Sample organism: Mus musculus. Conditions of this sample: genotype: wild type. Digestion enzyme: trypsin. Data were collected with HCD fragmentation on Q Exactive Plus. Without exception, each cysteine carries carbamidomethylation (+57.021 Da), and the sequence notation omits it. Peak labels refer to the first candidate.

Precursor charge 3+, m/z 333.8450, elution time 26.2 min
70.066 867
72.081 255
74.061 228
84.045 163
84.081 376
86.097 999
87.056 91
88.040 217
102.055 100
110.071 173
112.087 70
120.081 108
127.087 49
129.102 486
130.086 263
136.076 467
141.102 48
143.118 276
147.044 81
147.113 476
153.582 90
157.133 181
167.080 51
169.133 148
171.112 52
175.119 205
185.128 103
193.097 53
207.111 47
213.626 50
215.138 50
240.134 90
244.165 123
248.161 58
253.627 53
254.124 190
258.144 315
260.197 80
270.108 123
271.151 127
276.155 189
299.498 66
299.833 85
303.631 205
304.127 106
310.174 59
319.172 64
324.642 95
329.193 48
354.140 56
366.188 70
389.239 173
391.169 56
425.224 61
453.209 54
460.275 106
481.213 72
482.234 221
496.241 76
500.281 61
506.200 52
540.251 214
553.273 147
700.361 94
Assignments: Imm-P 70.07 | y1++ 74.06 | Imm-E-H2O 84.05 | Imm-K-NH3 84.08 | Imm-L/I 86.10 | a1+ 87.06 | Imm-E 102.06 | Imm-R-NH3 112.09 | y1-H2O+ 129.10 | y1-NH3+ 130.09 | y1+ 147.11 | AL-CO internal 157.13 | AL internal 185.13 | b2-NH3+ 254.12 | y2-H2O+ 258.14 | PGN(+0.98) internal 270.11 | b2+ 271.15 | y2+ 276.16 | y3+ 389.24 | b4+ 425.22 | y4+ 460.28 | b5+ 540.25
Rank 1: NRPGN(+0.98)ALEK
Probability: 98%
Alternative assignments: none
PTMs: deamidation on N5
Formula: C41H70N14O15
Monoisotopic mass: 998.5145 Da
Error: -1.3 ppm
Matched intensity: 57%
Cleavages seen: 6 of 8
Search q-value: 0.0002
Precursor neutral mass: 998.513 Da
Residues the ladder does not order: N1-R2, P3-G4